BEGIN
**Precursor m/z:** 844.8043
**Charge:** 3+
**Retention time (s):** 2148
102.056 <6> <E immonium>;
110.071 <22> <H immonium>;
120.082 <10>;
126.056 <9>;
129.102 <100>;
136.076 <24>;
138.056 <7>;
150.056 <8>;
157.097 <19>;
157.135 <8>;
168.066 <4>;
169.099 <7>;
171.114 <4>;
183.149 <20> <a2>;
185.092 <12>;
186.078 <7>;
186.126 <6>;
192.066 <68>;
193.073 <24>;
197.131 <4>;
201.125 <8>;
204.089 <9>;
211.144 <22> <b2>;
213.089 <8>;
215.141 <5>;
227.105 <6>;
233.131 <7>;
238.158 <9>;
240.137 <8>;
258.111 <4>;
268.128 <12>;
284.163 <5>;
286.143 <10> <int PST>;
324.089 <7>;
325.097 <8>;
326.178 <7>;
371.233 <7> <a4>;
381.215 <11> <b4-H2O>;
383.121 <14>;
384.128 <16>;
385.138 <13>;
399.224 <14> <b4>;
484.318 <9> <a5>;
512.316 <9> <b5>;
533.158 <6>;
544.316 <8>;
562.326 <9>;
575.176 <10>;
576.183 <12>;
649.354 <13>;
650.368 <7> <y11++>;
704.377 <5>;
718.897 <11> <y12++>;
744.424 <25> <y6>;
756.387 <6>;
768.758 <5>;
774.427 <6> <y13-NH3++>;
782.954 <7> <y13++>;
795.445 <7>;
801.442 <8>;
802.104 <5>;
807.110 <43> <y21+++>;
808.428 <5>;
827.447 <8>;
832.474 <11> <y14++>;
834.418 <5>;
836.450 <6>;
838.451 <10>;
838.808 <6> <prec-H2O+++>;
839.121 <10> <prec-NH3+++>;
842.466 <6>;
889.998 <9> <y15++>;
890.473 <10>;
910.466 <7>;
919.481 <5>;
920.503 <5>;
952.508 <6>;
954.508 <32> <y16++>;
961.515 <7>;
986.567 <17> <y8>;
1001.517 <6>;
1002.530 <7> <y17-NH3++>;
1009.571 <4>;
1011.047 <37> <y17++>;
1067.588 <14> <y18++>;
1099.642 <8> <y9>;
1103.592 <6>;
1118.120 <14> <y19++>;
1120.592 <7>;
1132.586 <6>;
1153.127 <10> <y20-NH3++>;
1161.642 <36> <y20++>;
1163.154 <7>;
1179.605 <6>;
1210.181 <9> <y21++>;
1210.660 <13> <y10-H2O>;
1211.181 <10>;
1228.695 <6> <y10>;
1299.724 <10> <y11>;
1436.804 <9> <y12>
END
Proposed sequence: LPSTLLEDVKHAELNKPRMNKV - confident, 99%
PTMs: none; Formula: C111H190N32O33S; Calculated mass: 2531.3894 Da; Mass error: +0.7 ppm; Explained intensity: 41%; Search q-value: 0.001; Source protein: Prohormone-2-like (LOC103508851, A0A3Q0IS93); Position in protein: 19-40; Neutral mass: 2531.391 Da

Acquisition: The specimen is from Diaphorina citri. The study develops methods to extract endogenous peptides from the Asian citrus psyllid, the insect vector of the bacteria causing Huanglongbing, and describes its native peptidome with a focus on candidate neuropeptides. Phenol, chloroform/methanol and TCA/acetone extraction methods were compared. Protease: none. Data acquired on Orbitrap Fusion Lumos.